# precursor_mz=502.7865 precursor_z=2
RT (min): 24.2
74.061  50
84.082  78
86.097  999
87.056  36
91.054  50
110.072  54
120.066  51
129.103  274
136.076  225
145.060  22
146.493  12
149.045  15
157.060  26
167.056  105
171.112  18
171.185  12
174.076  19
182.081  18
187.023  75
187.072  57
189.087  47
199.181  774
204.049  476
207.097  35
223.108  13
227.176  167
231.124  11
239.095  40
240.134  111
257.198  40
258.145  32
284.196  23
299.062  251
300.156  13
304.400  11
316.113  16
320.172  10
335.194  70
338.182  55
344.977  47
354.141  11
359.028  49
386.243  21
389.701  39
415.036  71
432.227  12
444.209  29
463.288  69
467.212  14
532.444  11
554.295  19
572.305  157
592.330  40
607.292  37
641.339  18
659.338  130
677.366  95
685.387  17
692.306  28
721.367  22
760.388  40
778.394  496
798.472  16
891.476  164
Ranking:
  LLGEEKKST, 0.99
Mods: none
Elemental formula: C43H77N11O16
Precursor mass error: +3.5 ppm
Explained intensity: 58%
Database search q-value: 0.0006
From protein: Receptor expression-enhancing protein 5 (REEP5, Q00765)
Taxon: Homo sapiens
Residues the ladder does not order: none
Peak identities:
74.061  50 <imm T>
84.082  78 <imm K-NH3>
86.097  999 <imm L/I>
87.056  36 <unknown>
91.054  50 <unknown>
110.072  54 <unknown>
120.066  51 <y(1)>
129.103  274 <unknown>
136.076  225 <unknown>
145.060  22 <unknown>
146.493  12 <unknown>
149.045  15 <unknown>
157.060  26 <unknown>
167.056  105 <unknown>
171.112  18 <int. LG>
171.185  12 <unknown>
174.076  19 <unknown>
182.081  18 <unknown>
187.023  75 <unknown>
187.072  57 <int. GE>
189.087  47 <y(2)-H2O>
199.181  774 <a(2)>
204.049  476 <unknown>
207.097  35 <y(2)>
223.108  13 <unknown>
227.176  167 <b(2)>
231.124  11 <unknown>
239.095  40 <unknown>
240.134  111 <int. EK-H2O>
257.198  40 <int. KK>
258.145  32 <int. EK>
284.196  23 <b(3)>
299.062  251 <unknown>
300.156  13 <int. LGE>
304.400  11 <unknown>
316.113  16 <int. GEE>
320.172  10 <unknown>
335.194  70 <y(3)>
338.182  55 <unknown>
344.977  47 <unknown>
354.141  11 <unknown>
359.028  49 <unknown>
386.243  21 <int. EKK>
389.701  39 <y(7)²⁺>
415.036  71 <unknown>
432.227  12 <unknown>
444.209  29 <int. GEEK>
463.288  69 <y(4)>
467.212  14 <unknown>
532.444  11 <unknown>
554.295  19 <unknown>
572.305  157 <unknown>
592.330  40 <y(5)>
607.292  37 <unknown>
641.339  18 <unknown>
659.338  130 <unknown>
677.366  95 <unknown>
685.387  17 <unknown>
692.306  28 <unknown>
721.367  22 <y(6)>
760.388  40 <y(7)-H2O>
778.394  496 <y(7)>
798.472  16 <b(7)>
891.476  164 <y(8)>

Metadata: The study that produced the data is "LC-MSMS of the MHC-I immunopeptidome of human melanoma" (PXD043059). The sample was taken from Homo sapiens. Tissue or cell lysis in CHAPS buffer, MHC I immunoprecipitation with W6/32 antibody beads, acid elution, C18 stage-tip peptide isolation; nanoLC-MS/MS on Orbitrap (Q Exactive HF / HF-X), positive mode, data-dependent acquisition. Recorded for this sample: extract: MHC class I immunoprecipitated peptides. Digestion enzyme: none used.